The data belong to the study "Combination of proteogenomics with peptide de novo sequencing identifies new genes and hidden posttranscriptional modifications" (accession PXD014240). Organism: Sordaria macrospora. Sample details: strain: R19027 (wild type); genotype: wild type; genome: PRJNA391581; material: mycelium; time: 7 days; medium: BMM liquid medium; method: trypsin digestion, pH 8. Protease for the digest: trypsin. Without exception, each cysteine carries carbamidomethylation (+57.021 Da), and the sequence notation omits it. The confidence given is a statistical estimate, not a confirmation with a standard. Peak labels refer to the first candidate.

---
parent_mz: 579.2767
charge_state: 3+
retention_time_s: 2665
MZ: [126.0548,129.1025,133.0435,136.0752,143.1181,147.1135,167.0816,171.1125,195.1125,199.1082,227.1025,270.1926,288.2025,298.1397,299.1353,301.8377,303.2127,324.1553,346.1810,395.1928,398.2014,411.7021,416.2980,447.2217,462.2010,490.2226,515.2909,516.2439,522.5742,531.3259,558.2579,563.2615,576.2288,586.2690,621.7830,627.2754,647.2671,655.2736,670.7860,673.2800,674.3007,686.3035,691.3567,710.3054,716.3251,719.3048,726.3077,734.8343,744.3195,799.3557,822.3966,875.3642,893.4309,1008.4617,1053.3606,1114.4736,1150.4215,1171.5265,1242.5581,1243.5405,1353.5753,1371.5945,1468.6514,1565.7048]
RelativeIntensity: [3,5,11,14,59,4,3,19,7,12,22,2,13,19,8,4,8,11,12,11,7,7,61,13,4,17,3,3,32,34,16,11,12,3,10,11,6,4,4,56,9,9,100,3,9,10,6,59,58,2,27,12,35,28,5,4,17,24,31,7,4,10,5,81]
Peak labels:
mz,ion
129.10,y1-H2O
133.04,imm(C(cam))
136.08,imm(Y)
143.12,a2
147.11,y1
171.11,b2
195.11,PP internal
199.11,PE-CO internal
227.10,PE internal
270.19,LR internal
298.14,PEA internal
303.21,y2
324.16,PPE internal
346.18,y5²⁺
395.19,PPEA internal
411.70,y6²⁺
416.30,y3
447.22,y7²⁺
490.22,y12³⁺
522.57,y13³⁺
531.33,y4
558.26,PPEAY internal
576.23,PEAYD internal
586.27,y9²⁺
621.78,y10²⁺
647.27,PEAYDA internal
673.28,PPEAYD internal
686.30,y11²⁺
691.36,y5
726.31,y12-NH3²⁺
734.83,y12²⁺
822.40,y6
893.43,y7
1008.46,y8
1171.53,y9
1242.56,y10
1353.58,y11-H2O
1371.59,y11
1468.65,y12
1565.70,y13
First choice: AVPPEAYDAMCDLRK
Match probability: 99%
Other contenders: nothing close
PTMs: only the fixed ones
Monoisotopic mass: 1734.8069 Da
Intensity explained: 81%
Cleavages seen: 13 of 14
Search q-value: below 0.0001
From protein: Hydroxymethylglutaryl-CoA synthase (SMACR_06340, A0A8S8ZYV6)
Residues: 401-415
Protein's organism: Sordaria macrospora